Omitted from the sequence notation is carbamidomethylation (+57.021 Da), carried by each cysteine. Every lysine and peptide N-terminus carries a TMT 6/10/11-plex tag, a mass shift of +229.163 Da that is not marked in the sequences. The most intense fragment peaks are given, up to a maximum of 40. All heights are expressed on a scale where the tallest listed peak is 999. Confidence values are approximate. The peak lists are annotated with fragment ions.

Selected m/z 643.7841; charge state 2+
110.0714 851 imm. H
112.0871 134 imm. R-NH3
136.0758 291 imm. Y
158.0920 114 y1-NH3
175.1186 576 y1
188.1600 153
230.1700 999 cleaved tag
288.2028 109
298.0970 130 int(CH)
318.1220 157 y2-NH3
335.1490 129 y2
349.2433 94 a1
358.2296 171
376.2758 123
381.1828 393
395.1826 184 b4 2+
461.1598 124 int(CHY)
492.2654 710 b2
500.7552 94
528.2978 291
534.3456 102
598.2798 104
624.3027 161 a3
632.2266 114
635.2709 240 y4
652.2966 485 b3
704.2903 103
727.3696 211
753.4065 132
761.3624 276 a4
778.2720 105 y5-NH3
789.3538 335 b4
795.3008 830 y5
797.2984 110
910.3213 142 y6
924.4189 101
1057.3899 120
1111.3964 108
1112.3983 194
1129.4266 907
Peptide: FDCHYCR
Conf.: 99%
Chemical formula: C52[13C]4H80N15[15N]O15S2; Cleavages seen: 6 of 6; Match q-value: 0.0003; Organism: Homo sapiens; Observed mass: 1285.554 Da; Residues whose order the peaks leave open: none

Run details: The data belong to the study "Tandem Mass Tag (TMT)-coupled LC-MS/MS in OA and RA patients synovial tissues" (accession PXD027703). Sample: Homo sapiens. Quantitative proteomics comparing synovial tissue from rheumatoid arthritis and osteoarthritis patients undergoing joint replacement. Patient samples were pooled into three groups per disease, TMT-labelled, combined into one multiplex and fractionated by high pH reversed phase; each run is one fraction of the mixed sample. Proteins were proteolysed with trypsin. Data were collected with HCD fragmentation on Q Exactive.